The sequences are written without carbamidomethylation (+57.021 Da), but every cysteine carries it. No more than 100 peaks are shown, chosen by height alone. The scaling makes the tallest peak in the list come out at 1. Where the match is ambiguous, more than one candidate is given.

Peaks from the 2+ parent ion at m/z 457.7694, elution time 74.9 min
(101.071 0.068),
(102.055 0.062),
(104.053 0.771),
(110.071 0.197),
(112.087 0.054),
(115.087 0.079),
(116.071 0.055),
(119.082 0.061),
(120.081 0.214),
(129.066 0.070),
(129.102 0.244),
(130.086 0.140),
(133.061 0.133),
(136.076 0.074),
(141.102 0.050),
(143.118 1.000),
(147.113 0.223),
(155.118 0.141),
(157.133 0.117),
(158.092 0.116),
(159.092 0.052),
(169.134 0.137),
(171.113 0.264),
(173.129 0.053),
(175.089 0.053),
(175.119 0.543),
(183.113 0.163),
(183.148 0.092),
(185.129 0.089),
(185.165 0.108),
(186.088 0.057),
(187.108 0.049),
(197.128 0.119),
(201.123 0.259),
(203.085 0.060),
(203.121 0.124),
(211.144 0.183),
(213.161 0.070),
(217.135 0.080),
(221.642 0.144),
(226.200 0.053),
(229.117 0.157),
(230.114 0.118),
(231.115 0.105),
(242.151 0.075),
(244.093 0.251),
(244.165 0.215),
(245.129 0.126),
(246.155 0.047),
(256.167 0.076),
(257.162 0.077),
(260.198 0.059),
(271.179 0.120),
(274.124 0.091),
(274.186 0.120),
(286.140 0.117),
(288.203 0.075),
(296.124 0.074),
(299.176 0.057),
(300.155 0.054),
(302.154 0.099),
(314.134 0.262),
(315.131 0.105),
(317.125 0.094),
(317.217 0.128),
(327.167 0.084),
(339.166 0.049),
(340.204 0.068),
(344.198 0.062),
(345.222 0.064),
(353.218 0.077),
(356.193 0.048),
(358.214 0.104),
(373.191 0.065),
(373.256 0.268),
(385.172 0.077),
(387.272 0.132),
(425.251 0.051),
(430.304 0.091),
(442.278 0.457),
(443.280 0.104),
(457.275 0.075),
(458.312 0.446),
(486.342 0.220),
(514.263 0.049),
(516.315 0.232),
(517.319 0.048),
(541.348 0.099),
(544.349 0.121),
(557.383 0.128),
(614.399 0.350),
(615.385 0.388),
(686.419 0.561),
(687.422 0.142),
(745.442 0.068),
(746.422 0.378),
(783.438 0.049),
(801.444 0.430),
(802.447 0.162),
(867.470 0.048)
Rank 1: LDGLEVLR (99%)
Precursor mass error: +1.1 ppm; Intensity explained: 22%; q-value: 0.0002; Neutral mass: 913.524 Da; Stretches of unproven order: none
Matched peaks: imm E 102.06; imm R-NH3 112.09; y1-NH3 158.09; y1 175.12; a2 201.12; b2 229.12; y2-NH3 271.18; b3 286.14; y2 288.20; y3 387.27; y4 516.32; y4 iso1 517.32; y6 686.42; y6 iso1 687.42; y7-H2O 783.44; y7 801.44; y7 iso1 802.45

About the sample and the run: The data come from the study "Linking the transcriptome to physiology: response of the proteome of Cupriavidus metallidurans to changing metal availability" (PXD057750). Sample organism: Cupriavidus metallidurans CH34. Recorded for this sample: medium: Tris-buffered mineral salt medium with sodium gluconate. Proteins were cut into peptides with trypsin. MS instrument: Orbitrap Exploris 480 | fragmentation: HCD.